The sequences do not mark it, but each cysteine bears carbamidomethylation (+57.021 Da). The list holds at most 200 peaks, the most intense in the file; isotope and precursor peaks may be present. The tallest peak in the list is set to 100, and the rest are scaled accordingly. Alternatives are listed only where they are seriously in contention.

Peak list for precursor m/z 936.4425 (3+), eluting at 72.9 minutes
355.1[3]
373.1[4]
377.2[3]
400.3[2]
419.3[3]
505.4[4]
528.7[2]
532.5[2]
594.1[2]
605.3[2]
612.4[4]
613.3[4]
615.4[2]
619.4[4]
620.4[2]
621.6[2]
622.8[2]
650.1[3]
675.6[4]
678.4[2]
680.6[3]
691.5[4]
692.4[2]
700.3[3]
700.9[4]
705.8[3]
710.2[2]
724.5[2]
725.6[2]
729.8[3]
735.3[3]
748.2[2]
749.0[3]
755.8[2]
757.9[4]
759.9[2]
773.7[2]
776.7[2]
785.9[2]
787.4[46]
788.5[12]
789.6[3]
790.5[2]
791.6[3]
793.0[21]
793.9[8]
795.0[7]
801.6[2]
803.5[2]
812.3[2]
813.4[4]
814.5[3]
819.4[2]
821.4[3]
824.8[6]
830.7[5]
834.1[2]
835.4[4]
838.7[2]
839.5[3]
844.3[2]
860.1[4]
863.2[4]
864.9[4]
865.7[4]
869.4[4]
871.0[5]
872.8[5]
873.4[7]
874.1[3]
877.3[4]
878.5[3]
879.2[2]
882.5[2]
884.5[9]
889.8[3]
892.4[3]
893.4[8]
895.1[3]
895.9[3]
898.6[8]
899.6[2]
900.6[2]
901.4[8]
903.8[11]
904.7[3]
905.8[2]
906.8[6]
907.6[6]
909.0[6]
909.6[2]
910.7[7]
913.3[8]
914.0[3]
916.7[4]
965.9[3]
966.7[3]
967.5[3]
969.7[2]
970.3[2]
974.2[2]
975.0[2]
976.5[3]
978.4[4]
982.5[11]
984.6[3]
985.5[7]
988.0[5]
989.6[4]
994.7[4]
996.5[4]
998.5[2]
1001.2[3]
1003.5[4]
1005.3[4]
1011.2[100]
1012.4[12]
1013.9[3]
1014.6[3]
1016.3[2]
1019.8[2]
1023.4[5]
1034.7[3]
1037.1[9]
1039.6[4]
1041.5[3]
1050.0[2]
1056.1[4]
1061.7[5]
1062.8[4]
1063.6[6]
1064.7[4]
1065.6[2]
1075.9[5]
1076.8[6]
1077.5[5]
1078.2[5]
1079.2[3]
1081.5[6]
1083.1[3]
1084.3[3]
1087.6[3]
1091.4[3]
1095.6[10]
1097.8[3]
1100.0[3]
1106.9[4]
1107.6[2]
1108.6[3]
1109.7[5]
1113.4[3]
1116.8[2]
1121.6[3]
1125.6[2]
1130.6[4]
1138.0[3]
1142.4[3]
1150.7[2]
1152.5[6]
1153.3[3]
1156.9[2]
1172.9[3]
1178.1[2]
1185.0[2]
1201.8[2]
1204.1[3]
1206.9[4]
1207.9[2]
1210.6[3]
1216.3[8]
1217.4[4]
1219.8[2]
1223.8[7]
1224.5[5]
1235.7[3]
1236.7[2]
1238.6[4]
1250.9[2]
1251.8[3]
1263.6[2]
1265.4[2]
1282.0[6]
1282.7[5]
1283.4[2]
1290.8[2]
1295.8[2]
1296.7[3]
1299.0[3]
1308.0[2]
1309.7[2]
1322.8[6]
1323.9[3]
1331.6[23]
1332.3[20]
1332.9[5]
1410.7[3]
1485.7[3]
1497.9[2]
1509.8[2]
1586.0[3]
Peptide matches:
1) [Carbamyl]-AYHEQLTVAEITNACFEPANQMVK 0.70
What each peak is:
* 377.2 = y3
* 505.4 = y4
* 619.4 = y5
* 620.4 = y5 iso1
* 787.4 = y7
* 788.5 = y7 iso1
* 793.0 = b14++
* 985.5 = b8
* 1011.2 = b17++
* 1063.6 = y9
* 1064.7 = y9 iso1
* 1216.3 = b21++
* 1331.6 = b23++
* 1509.8 = y13

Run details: Sample source (organism): Homo sapiens. Sample details: strain: 38HK (HPV38 E6/E7-transformed keratinocytes); material: nuclear protein extract; extract: tandem affinity purification (IgG then calmodulin). Proteins were proteolysed with trypsin. Mass spectrometer: LTQ Orbitrap Elite. Fragmentation method: CID. Fragment tolerance: 0.5 m/z.